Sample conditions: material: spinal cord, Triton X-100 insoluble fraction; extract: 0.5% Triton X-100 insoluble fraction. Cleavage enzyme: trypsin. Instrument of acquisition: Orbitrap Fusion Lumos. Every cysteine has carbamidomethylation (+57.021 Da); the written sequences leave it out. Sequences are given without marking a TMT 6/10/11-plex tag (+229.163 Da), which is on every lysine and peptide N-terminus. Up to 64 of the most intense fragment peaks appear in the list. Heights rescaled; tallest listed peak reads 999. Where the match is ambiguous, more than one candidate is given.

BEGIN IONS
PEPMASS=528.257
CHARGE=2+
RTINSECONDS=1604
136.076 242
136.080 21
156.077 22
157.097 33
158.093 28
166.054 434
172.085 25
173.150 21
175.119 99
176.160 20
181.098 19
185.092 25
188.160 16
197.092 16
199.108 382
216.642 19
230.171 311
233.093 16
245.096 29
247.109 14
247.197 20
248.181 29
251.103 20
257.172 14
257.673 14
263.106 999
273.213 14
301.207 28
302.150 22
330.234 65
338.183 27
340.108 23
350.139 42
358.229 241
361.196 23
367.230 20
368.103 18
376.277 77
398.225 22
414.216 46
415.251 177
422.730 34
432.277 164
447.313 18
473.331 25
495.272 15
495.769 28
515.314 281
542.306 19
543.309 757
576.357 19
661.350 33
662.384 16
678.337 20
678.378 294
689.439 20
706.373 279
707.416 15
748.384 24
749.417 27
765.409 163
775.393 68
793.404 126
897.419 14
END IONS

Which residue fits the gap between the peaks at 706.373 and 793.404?
The separation is 87.031, consistent with serine (S) at residue mass 87.032.

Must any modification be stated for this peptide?
Affirmative: oxidation on M7.

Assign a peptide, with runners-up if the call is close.
QGQYSPM[+15.9949] (fairly confident)

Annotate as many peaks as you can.
166.054 y1+ | 263.106 y2+ | 350.139 y3+ | 358.229 b1+ | 415.251 b2+ | 543.309 b3+ | 706.373 b4+ | 793.404 b5+ | 199.108 y2-CH4SO+ | 245.096 y2-H2O+ | 398.225 b2-NH3+ | 775.393 b5-H2O+ | 330.234 a1+ | 515.314 a3+ | 678.378 a4+ | 765.409 a5+ | 157.097 internal SP-CO | 185.092 internal SP | 233.093 internal YS-H2O | 251.103 internal YS | 136.076 imm(Y) | 230.171 intact tag

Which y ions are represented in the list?
y1, y2 and y3.